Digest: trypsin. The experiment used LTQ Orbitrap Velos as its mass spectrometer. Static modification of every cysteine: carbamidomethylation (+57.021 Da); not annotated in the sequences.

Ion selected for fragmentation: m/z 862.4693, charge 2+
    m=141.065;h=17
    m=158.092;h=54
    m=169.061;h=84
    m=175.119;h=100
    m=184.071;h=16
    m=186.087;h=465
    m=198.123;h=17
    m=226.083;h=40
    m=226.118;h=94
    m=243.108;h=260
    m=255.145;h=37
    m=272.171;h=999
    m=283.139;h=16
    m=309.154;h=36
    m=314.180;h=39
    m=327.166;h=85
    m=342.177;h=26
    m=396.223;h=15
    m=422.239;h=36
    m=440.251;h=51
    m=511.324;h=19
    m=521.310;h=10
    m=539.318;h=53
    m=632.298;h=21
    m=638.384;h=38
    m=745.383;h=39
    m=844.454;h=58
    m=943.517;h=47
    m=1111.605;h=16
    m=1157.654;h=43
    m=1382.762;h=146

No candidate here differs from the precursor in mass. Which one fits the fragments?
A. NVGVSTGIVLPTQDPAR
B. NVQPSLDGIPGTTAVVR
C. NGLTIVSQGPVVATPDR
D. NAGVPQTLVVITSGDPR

D, that is, NAGVPQTLVVITSGDPR.

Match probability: 99%
Identified fragments: [(158.092, "a2"), (169.061, "b2-17"), (175.119, "y1"), (186.087, "b2"), (198.123, "internal-PQ-28"), (226.083, "b3-17"), (226.118, "internal-PQ"), (243.108, "b3"), (255.145, "y2-17"), (272.171, "y2"), (309.154, "internal-PQT-18"), (314.180, "a4"), (327.166, "internal-PQT"), (342.177, "b4"), (440.251, "internal-PQTL"), (539.318, "internal-PQTLV"), (632.298, "y6"), (638.384, "internal-PQTLVV"), (745.383, "y7"), (844.454, "y8"), (943.517, "y9"), (1157.654, "y11"), (1382.762, "y13")]